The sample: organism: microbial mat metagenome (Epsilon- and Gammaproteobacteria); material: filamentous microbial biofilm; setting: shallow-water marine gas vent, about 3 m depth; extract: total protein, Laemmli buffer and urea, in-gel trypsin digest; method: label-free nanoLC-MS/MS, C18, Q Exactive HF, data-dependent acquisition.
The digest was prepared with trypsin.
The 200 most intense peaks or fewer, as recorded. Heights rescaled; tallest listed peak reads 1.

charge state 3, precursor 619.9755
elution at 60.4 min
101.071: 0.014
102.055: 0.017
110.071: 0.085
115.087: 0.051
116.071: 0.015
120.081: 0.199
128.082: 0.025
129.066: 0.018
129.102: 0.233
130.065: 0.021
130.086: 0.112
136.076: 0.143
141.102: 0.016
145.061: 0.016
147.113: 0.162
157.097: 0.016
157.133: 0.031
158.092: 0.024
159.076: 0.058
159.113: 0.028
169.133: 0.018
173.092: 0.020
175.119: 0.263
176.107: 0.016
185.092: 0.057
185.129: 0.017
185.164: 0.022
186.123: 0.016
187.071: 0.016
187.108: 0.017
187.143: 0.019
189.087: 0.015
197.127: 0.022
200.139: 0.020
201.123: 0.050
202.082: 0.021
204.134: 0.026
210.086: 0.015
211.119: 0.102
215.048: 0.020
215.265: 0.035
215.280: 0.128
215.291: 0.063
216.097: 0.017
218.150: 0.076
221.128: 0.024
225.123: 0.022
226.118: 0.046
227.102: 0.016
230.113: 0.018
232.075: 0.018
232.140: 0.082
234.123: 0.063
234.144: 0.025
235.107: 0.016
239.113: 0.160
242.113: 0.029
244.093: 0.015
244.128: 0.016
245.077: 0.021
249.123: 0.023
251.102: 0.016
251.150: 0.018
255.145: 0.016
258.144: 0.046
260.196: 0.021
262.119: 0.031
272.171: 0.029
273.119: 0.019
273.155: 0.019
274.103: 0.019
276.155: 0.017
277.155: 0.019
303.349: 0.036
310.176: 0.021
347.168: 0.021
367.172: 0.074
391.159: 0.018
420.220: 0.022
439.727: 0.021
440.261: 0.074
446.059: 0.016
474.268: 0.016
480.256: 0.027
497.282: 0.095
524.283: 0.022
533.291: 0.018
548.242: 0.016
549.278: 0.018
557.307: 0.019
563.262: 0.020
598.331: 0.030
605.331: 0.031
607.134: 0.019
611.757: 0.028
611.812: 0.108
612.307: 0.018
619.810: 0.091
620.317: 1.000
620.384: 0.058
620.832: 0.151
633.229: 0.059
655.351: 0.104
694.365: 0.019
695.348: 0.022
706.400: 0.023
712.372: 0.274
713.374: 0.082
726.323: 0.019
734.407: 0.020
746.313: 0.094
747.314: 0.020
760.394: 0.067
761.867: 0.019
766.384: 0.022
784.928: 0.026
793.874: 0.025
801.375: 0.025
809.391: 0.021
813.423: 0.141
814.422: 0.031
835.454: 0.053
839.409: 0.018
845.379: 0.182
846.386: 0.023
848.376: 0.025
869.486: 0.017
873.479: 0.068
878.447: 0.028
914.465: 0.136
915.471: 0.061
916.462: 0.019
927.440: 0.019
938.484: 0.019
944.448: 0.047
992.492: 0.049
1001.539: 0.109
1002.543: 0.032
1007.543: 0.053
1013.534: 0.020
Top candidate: DKNC(cam)DLVVTTGGTGPAPR (confidence 99%)
Molecular formula: C76H128N24O28S | Precursor mass error: -0.2 ppm | Bonds covered: 13 of 17 | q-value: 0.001
Fragment ions: 712.372 -> y8 | 175.119 -> y1 | 845.379 -> b7 | 813.423 -> y9 | 914.465 -> y10 | 655.351 -> y7 | 497.282 -> y5 | 746.313 -> b6 | 713.374 -> y8 13C | 440.261 -> y4 | 915.471 -> y10 13C | 633.229 -> b5 | 944.448 -> b8 | 226.118 -> b2-H2O | 814.422 -> y9 13C | 598.331 -> y6 | 272.171 -> y2 | 480.256 -> y5-NH3 | 793.874 -> b16 2+ | 158.092 -> y1-NH3 | 846.386 -> b7 13C | 695.348 -> y8-NH3 | 1013.534 -> y11 | 747.314 -> b6 13C | 694.365 -> y8-H2O | 273.119 -> int GGTG | 216.097 -> int TGG | 255.145 -> y2-NH3 | 227.102 -> b2-NH3 | 244.128 -> b2